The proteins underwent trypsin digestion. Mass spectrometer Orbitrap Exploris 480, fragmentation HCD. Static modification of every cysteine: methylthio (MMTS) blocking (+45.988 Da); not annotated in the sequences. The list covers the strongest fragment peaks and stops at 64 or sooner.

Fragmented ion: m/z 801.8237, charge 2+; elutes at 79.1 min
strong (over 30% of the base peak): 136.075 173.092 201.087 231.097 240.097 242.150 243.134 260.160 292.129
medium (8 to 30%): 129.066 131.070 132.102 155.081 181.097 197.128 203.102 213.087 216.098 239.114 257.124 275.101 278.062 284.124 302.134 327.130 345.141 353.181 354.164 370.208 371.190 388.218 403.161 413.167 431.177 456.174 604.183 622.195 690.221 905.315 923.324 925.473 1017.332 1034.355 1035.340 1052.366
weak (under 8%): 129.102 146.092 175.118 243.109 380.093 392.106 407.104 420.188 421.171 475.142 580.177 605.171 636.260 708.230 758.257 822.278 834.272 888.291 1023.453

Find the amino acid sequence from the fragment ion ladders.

From precursor m/z 801.8237 and charge 2+, the neutral mass comes to 1601.633 Da.

Take water plus a proton (19.018) as the start and read the y series from the C-terminus:
y1 132.102: +113.084 = L/I
y2 260.160: +128.058 = Q
y3 388.218: +128.058 = Q
Gap between the last y ion and the whole peptide (MH+): 1214.42 = a gap, left open

Take a proton (1.007) as the start and read the b series from the N-terminus:
b2 201.087: +200.080 = a gap that fits A + E (order open)
b3 302.134: +101.047 = T
b4 431.177: +129.043 = E
b5 580.177: +149.000 = C(+45.99)
b6 708.230: +128.053 = Q
b7 822.278: +114.048 = N
b8 923.324: +101.046 = T
b9 1052.366: +129.042 = E

Given the precursor mass, the b ion at 1052.366 and the y ion at 388.218 break bonds that are 163.06 apart: Y

These steps get as far as (200.080 Da)TECQNTEYQQL, leaving the gaps open. Leu and Ile weigh the same, so both are written L.

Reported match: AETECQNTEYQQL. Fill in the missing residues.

200.080: AE, 200.080 by calculation
Total: 1601.634 Da calculated, 1601.633 Da from the precursor.

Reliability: very high, 99%
Assignments:
132.102  y1
260.160  y2
388.218  y3
201.087  b2
302.134  b3
431.177  b4
580.177  b5
708.230  b6
822.278  b7
923.324  b8
1052.366  b9
242.150  y2-H2O
243.134  y2-NH3
370.208  y3-H2O
371.190  y3-NH3
284.124  b3-H2O
413.167  b4-H2O
690.221  b6-H2O
905.315  b8-H2O
1034.355  b9-H2O
1035.340  b9-NH3
173.092  a2
203.102  int(ET-CO)
213.087  int(ET-H2O)
216.098  int(NT)
231.097  int(ET)
243.109  int(QN)
257.124  int(QQ)
278.062  int(CQ)
292.129  int(YQ)
327.130  int(NTE-H2O)
345.141  int(NTE)
380.093  int(TEC)
392.106  int(CQN)
403.161  int(EYQ-H2O)
407.104  int(ECQ)
420.188  int(YQQ)
421.171  int(EYQ)
136.075  imm Y